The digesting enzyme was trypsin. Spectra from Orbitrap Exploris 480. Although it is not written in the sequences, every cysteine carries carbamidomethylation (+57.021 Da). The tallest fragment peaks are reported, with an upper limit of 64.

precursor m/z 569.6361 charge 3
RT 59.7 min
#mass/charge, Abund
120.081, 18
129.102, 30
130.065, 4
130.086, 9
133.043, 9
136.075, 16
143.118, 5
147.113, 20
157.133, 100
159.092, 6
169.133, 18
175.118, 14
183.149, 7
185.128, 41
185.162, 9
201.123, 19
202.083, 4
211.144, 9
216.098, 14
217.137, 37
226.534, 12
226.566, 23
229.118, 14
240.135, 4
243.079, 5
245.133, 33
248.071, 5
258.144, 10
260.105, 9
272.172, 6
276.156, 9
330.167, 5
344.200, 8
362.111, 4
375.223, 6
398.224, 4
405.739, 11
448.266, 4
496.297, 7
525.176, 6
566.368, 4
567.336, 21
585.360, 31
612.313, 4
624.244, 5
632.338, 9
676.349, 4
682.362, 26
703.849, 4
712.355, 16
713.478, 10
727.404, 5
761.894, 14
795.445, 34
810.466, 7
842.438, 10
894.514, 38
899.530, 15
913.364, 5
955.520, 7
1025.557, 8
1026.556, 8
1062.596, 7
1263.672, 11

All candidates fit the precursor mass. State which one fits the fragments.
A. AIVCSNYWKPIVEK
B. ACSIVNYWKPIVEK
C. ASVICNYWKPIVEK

A

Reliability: 99%
Fragment annotation: 147.11 y1, 276.16 y2, 375.22 y3, 585.36 y5, 899.53 y7, 1062.60 y8, 1263.67 y10, 632.34 y10++, 712.36 y11++, 761.89 y12++, 185.13 b2, 129.10 y1-H2O, 130.09 y1-NH3, 258.14 y2-H2O, 157.13 a2, 362.11 int(CSN), 525.18 int(CSNY), 133.04 immonium C(cam), 136.08 immonium Y, 159.09 immonium W